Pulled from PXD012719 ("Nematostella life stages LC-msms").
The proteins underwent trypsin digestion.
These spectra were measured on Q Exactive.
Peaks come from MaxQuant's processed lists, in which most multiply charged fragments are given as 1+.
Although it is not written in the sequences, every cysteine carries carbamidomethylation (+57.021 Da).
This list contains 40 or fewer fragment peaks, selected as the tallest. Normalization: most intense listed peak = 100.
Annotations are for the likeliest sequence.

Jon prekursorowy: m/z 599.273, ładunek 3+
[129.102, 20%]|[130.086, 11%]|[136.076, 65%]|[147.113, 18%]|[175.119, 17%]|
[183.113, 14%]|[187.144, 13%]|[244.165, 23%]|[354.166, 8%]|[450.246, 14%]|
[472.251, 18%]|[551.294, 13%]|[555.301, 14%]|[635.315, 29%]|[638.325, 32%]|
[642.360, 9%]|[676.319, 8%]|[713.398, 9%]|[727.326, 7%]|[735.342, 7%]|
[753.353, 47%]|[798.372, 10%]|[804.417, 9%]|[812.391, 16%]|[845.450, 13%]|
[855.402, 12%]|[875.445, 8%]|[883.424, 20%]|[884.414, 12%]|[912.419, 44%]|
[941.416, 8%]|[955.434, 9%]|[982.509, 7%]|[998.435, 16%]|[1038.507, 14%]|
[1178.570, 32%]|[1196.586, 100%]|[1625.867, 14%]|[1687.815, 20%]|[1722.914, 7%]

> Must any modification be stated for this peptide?
No modification to report.

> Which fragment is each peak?
| m/z | ion |
|---|---|
| 175.119 | y1 |
| 450.246 | y3 |
| 551.294 | y4 |
| 638.325 | y5 |
| 753.353 | y6 |
| 941.416 | y8 |
| 998.435 | y9 |
| 472.251 | b4 |
| 635.315 | b5 |
| 798.372 | b6 |
| 855.402 | b7 |
| 912.419 | b8 |
| 735.342 | y6-H2O |
| 136.076 | imm. Y |

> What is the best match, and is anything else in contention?
SRIDYYGGMDSTFQR
Probability correct: 0.99
Other possibilities: n/a

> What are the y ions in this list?
y1, y3, y4, y5, y6, y8 and y9.

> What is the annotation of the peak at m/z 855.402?
The peak at m/z 855.402 is assigned to b7, which represents the first 7 residues (SRIDYYG), charge 1+.

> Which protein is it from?
Counting factor associated protein D (NEMVEDRAFT_v1g185623, A7S4P4), residues 62 to 76.

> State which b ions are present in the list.
b4, b5, b6, b7 and b8.